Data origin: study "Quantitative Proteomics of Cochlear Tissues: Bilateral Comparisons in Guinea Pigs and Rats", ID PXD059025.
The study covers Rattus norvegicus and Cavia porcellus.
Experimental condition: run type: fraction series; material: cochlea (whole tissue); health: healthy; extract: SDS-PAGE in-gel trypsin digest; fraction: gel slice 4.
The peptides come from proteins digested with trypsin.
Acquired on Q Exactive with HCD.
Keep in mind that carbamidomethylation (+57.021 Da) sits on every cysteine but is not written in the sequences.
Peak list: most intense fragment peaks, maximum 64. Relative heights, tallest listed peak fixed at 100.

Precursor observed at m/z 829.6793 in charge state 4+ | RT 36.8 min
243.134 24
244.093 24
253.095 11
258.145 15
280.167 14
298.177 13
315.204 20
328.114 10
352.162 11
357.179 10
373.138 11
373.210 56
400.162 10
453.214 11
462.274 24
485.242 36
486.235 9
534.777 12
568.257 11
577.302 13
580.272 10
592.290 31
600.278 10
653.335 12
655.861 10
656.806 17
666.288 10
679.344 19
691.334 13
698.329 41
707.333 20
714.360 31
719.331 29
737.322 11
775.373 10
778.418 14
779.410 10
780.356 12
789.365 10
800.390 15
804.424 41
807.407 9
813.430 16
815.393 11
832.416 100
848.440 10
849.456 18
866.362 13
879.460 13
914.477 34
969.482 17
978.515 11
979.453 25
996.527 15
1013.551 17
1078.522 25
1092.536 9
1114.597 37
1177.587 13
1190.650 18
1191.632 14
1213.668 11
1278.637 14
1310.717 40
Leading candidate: LENEETVVLEAHEVQGDIPVTVTVHDFPAK
Match confidence: fairly high, 90%
Other possibilities: none
PTMs: none | Theoretical neutral mass: 3314.6671 Da | Precursor error: +6.3 ppm | Explained intensity: 30% | Bonds covered: 12 of 29 | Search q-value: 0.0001 | Taxon: Cavia porcellus | Neutral mass: 3314.688 Da | Stretches of unproven order: L1-E2, E4-I18, P28-K30
Explained peaks:
243.134 24 b(2)
244.093 24 n/a
253.095 11 n/a
258.145 15 n/a
280.167 14 n/a
298.177 13 y(3)-NH3
315.204 20 y(3)
328.114 10 n/a
352.162 11 int. VHD
357.179 10 b(3)
373.138 11 int. ENE
373.210 56 n/a
400.162 10 int. HDF
453.214 11 int. TVHD
462.274 24 y(4)
485.242 36 n/a
486.235 9 n/a
534.777 12 n/a
568.257 11 n/a
577.302 13 y(5)
580.272 10 n/a
592.290 31 n/a
600.278 10 n/a
653.335 12 n/a
655.861 10 y(12)++
656.806 17 n/a
666.288 10 n/a
679.344 19 n/a
691.334 13 n/a
698.329 41 n/a
707.333 20 n/a
714.360 31 y(6)
719.331 29 n/a
737.322 11 n/a
775.373 10 n/a
778.418 14 n/a
779.410 10 n/a
780.356 12 n/a
789.365 10 n/a
800.390 15 n/a
804.424 41 n/a
807.407 9 n/a
813.430 16 y(7)
815.393 11 n/a
832.416 100 n/a
848.440 10 n/a
849.456 18 n/a
866.362 13 n/a
879.460 13 n/a
914.477 34 y(8)
969.482 17 n/a
978.515 11 n/a
979.453 25 n/a
996.527 15 y(9)-NH3
1013.551 17 y(9)
1078.522 25 n/a
1092.536 9 n/a
1114.597 37 y(10)
1177.587 13 n/a
1190.650 18 n/a
1191.632 14 n/a
1213.668 11 y(11)
1278.637 14 n/a
1310.717 40 y(12)